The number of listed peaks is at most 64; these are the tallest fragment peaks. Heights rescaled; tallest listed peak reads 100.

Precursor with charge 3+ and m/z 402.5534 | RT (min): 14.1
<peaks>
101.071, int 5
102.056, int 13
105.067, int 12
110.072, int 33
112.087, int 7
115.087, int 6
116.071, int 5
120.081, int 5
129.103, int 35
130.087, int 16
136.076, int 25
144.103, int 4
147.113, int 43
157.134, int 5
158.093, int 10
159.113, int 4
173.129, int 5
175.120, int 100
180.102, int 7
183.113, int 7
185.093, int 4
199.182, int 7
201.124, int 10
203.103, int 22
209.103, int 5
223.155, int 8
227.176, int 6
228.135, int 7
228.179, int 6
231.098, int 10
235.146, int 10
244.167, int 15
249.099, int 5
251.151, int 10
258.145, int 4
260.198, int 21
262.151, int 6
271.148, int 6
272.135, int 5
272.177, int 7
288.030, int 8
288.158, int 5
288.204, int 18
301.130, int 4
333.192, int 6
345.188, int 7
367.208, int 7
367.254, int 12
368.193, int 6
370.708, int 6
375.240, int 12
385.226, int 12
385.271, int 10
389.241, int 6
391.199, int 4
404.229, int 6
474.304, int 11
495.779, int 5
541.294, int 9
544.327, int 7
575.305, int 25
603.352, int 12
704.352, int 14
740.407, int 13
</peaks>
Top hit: SQHLHEVLSR [0.99]
Modified residues: none; Elemental formula: C51H84N18O16; Calculated mass: 1204.6313 Da; Backbone bonds with an ion: 7 of 9
Peak assignments:
<peaks>
101.071, int 5 imm. Q
102.056, int 13 imm. E
105.067, int 12 ?
110.072, int 33 imm. H
112.087, int 7 imm. R-NH3
115.087, int 6 ?
116.071, int 5 ?
120.081, int 5 ?
129.103, int 35 ?
130.087, int 16 ?
136.076, int 25 ?
144.103, int 4 ?
147.113, int 43 ?
157.134, int 5 ?
158.093, int 10 y1-NH3
159.113, int 4 ?
173.129, int 5 ?
175.120, int 100 y1
180.102, int 7 ?
183.113, int 7 ?
185.093, int 4 ?
199.182, int 7 ?
201.124, int 10 ?
203.103, int 22 ?
209.103, int 5 ?
223.155, int 8 ?
227.176, int 6 ?
228.135, int 7 ?
228.179, int 6 ?
231.098, int 10 ?
235.146, int 10 ?
244.167, int 15 ?
249.099, int 5 ?
251.151, int 10 ?
258.145, int 4 ?
260.198, int 21 ?
262.151, int 6 y2
271.148, int 6 ?
272.135, int 5 ?
272.177, int 7 ?
288.030, int 8 ?
288.158, int 5 ?
288.204, int 18 ?
301.130, int 4 ?
333.192, int 6 ?
345.188, int 7 ?
367.208, int 7 ?
367.254, int 12 ?
368.193, int 6 ?
370.708, int 6 y6(2+)
375.240, int 12 y3
385.226, int 12 ?
385.271, int 10 ?
389.241, int 6 ?
391.199, int 4 ?
404.229, int 6 ?
474.304, int 11 y4
495.779, int 5 y8(2+)
541.294, int 9 ?
544.327, int 7 ?
575.305, int 25 ?
603.352, int 12 y5
704.352, int 14 ?
740.407, int 13 y6
</peaks>

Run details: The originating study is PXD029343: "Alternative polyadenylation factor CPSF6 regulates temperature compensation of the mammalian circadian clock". Organism(s): Homo sapiens. The sample: strain: U-2 OS; material: cells. The digesting enzyme was trypsin. MS/MS on Q Exactive HF, fragmentation by HCD.